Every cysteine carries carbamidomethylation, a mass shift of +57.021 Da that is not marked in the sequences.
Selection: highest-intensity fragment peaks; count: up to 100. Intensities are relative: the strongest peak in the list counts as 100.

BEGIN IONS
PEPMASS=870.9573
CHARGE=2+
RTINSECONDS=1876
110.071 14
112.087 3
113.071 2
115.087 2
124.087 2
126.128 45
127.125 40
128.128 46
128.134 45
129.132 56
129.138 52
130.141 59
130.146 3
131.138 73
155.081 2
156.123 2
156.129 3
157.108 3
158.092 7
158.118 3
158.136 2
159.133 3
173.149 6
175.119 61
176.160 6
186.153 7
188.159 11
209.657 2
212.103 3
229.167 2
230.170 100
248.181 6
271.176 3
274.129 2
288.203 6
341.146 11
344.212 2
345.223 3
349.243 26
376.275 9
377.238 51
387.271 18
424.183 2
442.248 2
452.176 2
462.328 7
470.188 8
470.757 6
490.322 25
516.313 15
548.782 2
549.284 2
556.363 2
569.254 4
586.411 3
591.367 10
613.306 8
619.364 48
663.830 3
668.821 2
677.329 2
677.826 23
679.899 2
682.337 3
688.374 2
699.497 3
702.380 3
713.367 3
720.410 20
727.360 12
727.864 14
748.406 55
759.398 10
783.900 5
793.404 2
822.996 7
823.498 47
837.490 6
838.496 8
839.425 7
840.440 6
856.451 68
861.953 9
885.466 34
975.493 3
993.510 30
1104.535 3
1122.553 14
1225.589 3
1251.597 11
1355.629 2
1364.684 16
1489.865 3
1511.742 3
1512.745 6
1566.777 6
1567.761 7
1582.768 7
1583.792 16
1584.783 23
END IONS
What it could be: {"TKFLEEHPGGEEVLR": "90%"}
Modifications: none
Chemical formula: C77H121N21O25
Theoretical neutral mass: 1739.8842 Da
Share of listed intensity explained: 23%
Cleavages seen: 12 of 14
Source protein: Cytochrome b5 (CYB5A, P00167)
Location: 38-52
Species: Homo sapiens
Precursor neutral mass: 1739.900 Da
Marked peaks: 110.071 H immonium | 112.087 R-NH3 immonium | 157.108 y_1-H2O | 158.092 y_1-NH3 | 175.119 y_1 | 212.103 int. PGG | 271.176 y_2-NH3 | 288.203 y_2 | 341.146 int. PGGE | 387.271 y_3 | 470.188 int. PGGEE | 516.313 y_4 | 569.254 int. PGGEEV | 702.380 y_6 | 759.398 y_7 | 783.900 b_14++ | 839.425 y_8-NH3 | 856.451 y_8 | 975.493 y_9-H2O | 993.510 y_9 | 1104.535 y_10-H2O | 1122.553 y_10 | 1225.589 b_11 | 1251.597 y_11 | 1364.684 y_12 | 1511.742 y_13 | 1566.777 b_14

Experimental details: Sample species: Homo sapiens. Sample conditions: strain: U1810; material: lung cancer cell line cells; time: 32 h after transfection; method: TMT-10plex, HiRIEF, Q Exactive. The data were collected using HCD fragmentation.